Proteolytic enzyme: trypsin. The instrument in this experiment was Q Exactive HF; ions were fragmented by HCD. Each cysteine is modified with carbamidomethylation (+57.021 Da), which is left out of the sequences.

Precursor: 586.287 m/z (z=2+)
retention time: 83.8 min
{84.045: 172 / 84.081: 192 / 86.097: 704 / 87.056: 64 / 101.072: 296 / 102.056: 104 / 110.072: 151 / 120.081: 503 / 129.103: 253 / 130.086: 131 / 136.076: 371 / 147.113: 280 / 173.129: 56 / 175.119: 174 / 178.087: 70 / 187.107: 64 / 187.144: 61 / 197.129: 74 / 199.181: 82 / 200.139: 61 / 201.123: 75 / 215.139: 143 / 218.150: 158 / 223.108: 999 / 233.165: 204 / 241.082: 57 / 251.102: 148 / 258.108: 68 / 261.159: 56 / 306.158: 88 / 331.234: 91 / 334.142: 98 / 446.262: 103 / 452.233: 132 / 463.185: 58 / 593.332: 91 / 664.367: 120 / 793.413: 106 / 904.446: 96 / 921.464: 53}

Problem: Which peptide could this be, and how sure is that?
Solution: SYQEAFDIAK, very high, 99%

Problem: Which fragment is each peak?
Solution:
* 84.045 = Imm-E-H2O
* 84.081 = Imm-K-NH3
* 86.097 = Imm-L/I
* 101.072 = Imm-Q
* 102.056 = Imm-E
* 120.081 = Imm-F
* 129.103 = y1-H2O+
* 130.086 = y1-NH3+
* 136.076 = Imm-Y
* 147.113 = y1+
* 200.139 = y2-H2O+
* 201.123 = y2-NH3+
* 218.150 = y2+
* 223.108 = a2+
* 251.102 = b2+
* 258.108 = internal-QE
* 331.234 = y3+
* 334.142 = internal-AFD
* 446.262 = y4+
* 452.233 = y8-H2O++
* 463.185 = internal-EAFD
* 593.332 = y5+
* 664.367 = y6+
* 793.413 = y7+
* 904.446 = y8-NH3+
* 921.464 = y8+

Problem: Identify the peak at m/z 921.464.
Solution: mz=921.464; ion=y8+; description=the last 8 residues (QEAFDIAK), charge 1+

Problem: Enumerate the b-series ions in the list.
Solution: b2.

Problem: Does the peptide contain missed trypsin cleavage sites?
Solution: There are none.

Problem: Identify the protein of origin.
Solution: 14-3-3-like protein 2 (ftt-2, Q20655, Caenorhabditis elegans), residues 150 to 159.